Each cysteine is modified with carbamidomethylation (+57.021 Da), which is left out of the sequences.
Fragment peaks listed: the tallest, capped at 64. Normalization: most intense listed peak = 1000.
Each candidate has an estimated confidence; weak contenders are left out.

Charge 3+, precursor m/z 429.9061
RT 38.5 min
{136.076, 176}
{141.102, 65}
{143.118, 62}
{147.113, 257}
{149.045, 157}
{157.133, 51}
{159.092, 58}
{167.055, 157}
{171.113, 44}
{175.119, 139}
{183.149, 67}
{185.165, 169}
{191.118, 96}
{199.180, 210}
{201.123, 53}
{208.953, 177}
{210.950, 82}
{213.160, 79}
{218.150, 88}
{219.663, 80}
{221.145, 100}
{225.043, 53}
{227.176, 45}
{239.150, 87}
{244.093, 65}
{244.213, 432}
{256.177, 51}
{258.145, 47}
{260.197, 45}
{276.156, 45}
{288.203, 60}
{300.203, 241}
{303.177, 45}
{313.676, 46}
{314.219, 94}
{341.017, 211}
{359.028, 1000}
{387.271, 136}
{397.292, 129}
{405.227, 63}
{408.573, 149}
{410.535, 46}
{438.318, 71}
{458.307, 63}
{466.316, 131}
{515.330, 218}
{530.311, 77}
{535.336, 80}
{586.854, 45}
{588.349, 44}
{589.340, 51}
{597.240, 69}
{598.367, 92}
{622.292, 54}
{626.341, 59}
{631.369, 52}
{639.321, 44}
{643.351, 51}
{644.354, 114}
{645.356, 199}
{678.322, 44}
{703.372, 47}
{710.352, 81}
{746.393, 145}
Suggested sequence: VRPICM[+15.9949]GAVLR (90%)
Modifications: oxidation on M6 | Molecular formula: C54H98N18O14S2 | Monoisotopic mass: 1286.6951 Da | Protein: phenylalanine--tRNA ligase (EHI_002130, C4M828) | Precursor neutral mass: 1286.696 Da | Order not fixed by the main ion series: V1-R2, P3-I4
Explained peaks:
- y(5), 515.330
- precursor-CH4SO+++, 408.573
- y(1), 175.119
- y(3), 387.271
- b(4), 466.316
- precursor++, 644.354
- y(4)-NH3++, 221.145
- y(6)-CH4SO, 598.367
- b(2)-NH3, 239.150
- a(4), 438.318
- y(4), 458.307
- y(2), 288.203
- b(5), 626.341
- b(2), 256.177
- b(5)++, 313.676

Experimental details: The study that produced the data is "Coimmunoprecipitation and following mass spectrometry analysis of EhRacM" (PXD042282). Sample from Entamoeba histolytica HM-1:IMSS. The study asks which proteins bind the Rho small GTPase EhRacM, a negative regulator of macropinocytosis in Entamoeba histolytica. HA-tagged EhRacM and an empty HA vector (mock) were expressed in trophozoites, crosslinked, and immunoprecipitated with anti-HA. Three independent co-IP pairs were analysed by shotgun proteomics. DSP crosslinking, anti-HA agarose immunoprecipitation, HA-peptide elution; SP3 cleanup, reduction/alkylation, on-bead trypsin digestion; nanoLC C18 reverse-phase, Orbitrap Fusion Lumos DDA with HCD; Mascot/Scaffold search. The proteins were cleaved with trypsin. The experiment used Orbitrap Fusion Lumos as its mass spectrometer.